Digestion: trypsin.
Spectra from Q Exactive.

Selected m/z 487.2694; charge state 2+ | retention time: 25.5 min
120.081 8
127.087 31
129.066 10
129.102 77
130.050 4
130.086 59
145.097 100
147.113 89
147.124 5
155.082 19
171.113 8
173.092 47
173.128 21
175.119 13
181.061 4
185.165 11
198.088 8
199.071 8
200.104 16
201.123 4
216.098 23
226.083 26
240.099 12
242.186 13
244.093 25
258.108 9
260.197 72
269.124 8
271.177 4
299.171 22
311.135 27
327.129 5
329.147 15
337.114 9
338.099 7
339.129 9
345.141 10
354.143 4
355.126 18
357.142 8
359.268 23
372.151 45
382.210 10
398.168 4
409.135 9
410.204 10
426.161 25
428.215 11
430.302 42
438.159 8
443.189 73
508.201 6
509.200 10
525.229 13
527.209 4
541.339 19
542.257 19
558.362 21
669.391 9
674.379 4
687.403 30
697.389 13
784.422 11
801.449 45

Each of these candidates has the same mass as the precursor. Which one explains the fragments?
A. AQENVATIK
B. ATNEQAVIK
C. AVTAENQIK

Option B, ATNEQAVIK. Counting the matched b and y ions gives 6 for A, 8 for B and 3 for C.

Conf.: 0.99
Assigned peaks: 129.10: y1-H2O, 130.09: y1-NH3, 145.10: a2, 147.11: y1, 155.08: b2-H2O, 171.11: int(AV), 173.09: b2, 198.09: int(TN-H2O), 200.10: int(QA), 216.10: int(TN), 226.08: int(NE-H2O), 240.10: int(EQ-H2O), 242.19: y2-H2O, 244.09: int(NE), 258.11: int(EQ), 260.20: y2, 269.12: b3-H2O, 299.17: int(QAV), 311.14: int(EQA-H2O), 327.13: int(TNE-H2O), 329.15: int(EQA), 345.14: int(TNE), 354.14: int(NEQ-H2O), 359.27: y3, 372.15: int(NEQ), 398.17: b4-H2O, 428.22: int(EQAV), 430.30: y4, 443.19: int(NEQA), 527.21: b5-NH3, 541.34: y5-NH3, 558.36: y5, 669.39: y6-H2O, 687.40: y6, 784.42: y7-NH3, 801.45: y7